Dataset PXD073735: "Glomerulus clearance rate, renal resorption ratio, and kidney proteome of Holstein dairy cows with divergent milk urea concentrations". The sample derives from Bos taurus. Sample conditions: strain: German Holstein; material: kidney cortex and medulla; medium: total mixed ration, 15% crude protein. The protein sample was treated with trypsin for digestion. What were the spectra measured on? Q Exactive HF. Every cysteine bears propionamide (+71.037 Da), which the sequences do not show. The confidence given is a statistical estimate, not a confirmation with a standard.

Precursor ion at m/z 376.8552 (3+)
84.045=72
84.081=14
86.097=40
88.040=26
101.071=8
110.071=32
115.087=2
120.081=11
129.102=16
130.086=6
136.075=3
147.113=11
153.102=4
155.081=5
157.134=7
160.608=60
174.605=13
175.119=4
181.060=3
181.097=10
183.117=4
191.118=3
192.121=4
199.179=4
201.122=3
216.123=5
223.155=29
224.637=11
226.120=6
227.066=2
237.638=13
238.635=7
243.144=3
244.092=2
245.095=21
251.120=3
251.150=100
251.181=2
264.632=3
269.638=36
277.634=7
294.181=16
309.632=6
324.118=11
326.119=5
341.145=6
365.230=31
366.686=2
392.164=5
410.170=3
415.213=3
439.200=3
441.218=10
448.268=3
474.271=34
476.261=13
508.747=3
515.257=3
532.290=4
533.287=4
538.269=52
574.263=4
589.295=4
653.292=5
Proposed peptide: HLPQDPM[Oxidation]FK
ID confidence: confident
Modified residues: oxidation on M7 | Theoretical neutral mass: 1127.5434 Da | Precursor error: +0.4 ppm | Explained intensity: 73% | Backbone bonds with an ion: 7 of 8 | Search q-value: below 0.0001 | Precursor neutral mass: 1127.544 Da | Residues whose order the peaks leave open: H1-L2
Peak annotations: 84.045 Q-17 immonium, 84.081 K-17 immonium, 86.097 L/I immonium, 88.040 D immonium, 101.071 Q immonium, 110.071 H immonium, 120.081 F immonium, 129.102 y1-18, 130.086 y1-17, 147.113 y1, 174.605 b3^2, 223.155 a2, 226.120 int(PQ), 237.638 y4-64^2, 238.635 b4^2, 244.092 int(QD), 245.095 int(PM[Oxidation]), 251.150 b2, 269.638 y4^2, 294.181 y2, 341.145 int(PQD), 392.164 int(PM[Oxidation]F), 441.218 y3, 448.268 a4, 474.271 y4-64, 476.261 b4, 538.269 y4, 574.263 b5-17, 589.295 y5-64, 653.292 y5